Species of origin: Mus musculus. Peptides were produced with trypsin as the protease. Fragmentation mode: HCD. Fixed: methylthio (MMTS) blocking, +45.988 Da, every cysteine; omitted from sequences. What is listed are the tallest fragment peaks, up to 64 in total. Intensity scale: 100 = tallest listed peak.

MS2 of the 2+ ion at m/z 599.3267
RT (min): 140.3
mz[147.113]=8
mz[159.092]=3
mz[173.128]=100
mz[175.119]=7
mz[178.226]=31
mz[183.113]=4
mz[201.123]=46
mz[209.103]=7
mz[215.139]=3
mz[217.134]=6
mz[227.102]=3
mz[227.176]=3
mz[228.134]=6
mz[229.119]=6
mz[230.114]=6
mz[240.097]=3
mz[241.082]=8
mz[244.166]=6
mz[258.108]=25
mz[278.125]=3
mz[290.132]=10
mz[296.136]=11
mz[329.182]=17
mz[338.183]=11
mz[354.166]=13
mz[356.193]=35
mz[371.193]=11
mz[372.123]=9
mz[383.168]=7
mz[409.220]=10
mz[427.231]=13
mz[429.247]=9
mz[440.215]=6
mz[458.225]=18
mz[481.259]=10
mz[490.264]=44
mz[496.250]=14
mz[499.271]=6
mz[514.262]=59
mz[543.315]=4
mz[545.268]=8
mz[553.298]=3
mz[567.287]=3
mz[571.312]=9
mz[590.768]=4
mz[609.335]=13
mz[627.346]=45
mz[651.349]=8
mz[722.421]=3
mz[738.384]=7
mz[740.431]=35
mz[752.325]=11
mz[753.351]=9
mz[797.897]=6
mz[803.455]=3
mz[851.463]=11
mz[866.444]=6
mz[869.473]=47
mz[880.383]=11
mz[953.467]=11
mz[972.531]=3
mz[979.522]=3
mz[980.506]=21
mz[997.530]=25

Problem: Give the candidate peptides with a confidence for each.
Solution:
  SLQELLSAHSL | 0.99

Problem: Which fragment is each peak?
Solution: y3 +HSL = 356.193, y4 +A = 427.231, y5 +S = 514.262, y6 +L = 627.346, y7 +L = 740.431, y8 +E = 869.473, y9 +Q = 997.530, y9^2+ = 499.271, b2 +SL = 201.123, b3 +Q = 329.182, b4 +E = 458.225, b5 +L = 571.312, b9 = 979.522, b9^2+ = 490.264, y3-H2O = 338.183, y4-H2O = 409.220, y5-H2O = 496.250, y6-H2O = 609.335, y7-H2O = 722.421, y8-H2O = 851.463, y9-NH3 = 980.506, b2-H2O = 183.113, b4-H2O = 440.215, b5-H2O = 553.298, b9-H2O^2+ = 481.259, a2 = 173.128, a5 = 543.315, internal AH = 209.103, internal LL = 227.176, internal QE-CO = 230.114, internal QE-H2O = 240.097, internal QE = 258.108, internal SAH-H2O = 278.125, internal SAH = 296.136, internal LQE = 371.193, internal SAHS = 383.168

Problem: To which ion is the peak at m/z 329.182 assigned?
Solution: The ion observed at m/z 329.182 is b3. It represents the first 3 residues (SLQ), charge 1+.

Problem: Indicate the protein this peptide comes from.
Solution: Poly [ADP-ribose] polymerase (Parp1, Q921K2), residues 469 to 479.

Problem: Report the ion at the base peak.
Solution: m/z 173.128 is due to a2, that is, the first 2 residues (SL), charge 1+, minus CO.

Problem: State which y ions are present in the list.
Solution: y3, y4, y5, y6, y7, y8 and y9.